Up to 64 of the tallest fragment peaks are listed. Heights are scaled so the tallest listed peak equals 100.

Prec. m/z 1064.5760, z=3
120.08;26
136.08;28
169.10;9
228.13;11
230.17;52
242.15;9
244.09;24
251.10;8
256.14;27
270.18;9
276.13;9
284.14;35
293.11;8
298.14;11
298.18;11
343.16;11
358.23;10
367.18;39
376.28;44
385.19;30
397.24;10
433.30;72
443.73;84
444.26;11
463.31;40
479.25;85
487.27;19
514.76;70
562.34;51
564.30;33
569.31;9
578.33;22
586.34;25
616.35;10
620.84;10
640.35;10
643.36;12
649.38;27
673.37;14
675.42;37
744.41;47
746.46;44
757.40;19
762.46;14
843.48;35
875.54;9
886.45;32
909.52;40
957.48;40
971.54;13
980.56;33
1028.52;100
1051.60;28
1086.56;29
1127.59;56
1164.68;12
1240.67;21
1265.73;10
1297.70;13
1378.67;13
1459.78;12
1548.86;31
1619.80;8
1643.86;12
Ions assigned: [(376.28, "y_1 +K[TMT6plex]"), (433.30, "y_2 +G"), (562.34, "y_3 +E"), (675.42, "y_4 +I"), (746.46, "y_5 +A"), (909.52, "y_6 +Y"), (980.56, "y_7 +A"), (1051.60, "y_8 +A"), (1164.68, "y_9 +L"), (1265.73, "y_10 +T"), (1548.86, "y_12 +PW"), (358.23, "b_1 +[TMT6plex]-Q"), (487.27, "b_2 +E"), (586.34, "b_3 +V"), (643.36, "b_4 +G"), (757.40, "b_5 +N"), (886.45, "b_6 +E"), (957.48, "b_7 +A"), (1028.52, "b_8 +A"), (1127.59, "b_9 +V"), (1240.67, "b_10 +L"), (1297.70, "b_11 +G"), (1643.86, "b_15"), (169.10, "internal AP"), (242.15, "internal AAV"), (244.09, "internal NE"), (256.14, "internal PW-CO"), (270.18, "internal VLG"), (276.13, "internal GFA"), (284.14, "internal PW"), (367.18, "internal PWT-H2O"), (385.19, "internal PWT"), (569.31, "internal PWTLA"), (640.35, "internal PWTLAA"), (120.08, "immonium F"), (136.08, "immonium Y"), (230.17, "tag ion")]
ID: [TMT6plex]-QEVGNEAAVLGFAGAPWTLAAYAIEGK[TMT6plex] (99%)
Mods: a TMT 6/10/11-plex tag on the N-terminus and a TMT 6/10/11-plex tag on K27 | Elemental formula: C141[13C]8H229N33[15N]2O42 | Calculated mass: 3190.7068 Da | Matched intensity: 62% | Cleavages seen: 22 of 26 | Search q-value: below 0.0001 | From protein: Uroporphyrinogen decarboxylase (hemE, P16891) | Protein positions: 134-160 | Observed mass: 3190.706 Da | Order taken from the database: F12-A15, P16-W17
Further peaks fit a co-eluting peptide: [TMT6plex]-VDATGAVQDYELQPSLVQLDQVLSPAEATDLLADSK[TMT6plex]/4 at m/z 1065.32, with b_2 444.26, y_2 463.31, y_3 578.33, b_4 616.35, y_4 649.38, b_5 673.37, b_6 744.41, y_5 762.46, b_7 843.48, y_6 875.54, b_8 971.54, b_9 1086.56, b_11 1378.67, y_12 1459.78, b_13 1619.80

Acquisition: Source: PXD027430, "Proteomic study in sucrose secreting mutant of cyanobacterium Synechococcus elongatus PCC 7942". The sample was obtained from Synechococcus elongatus PCC 7942 = FACHB-805. Conditions of this sample: strain: PCC 7942. Enzyme: trypsin. The instrument used was Q Exactive HF.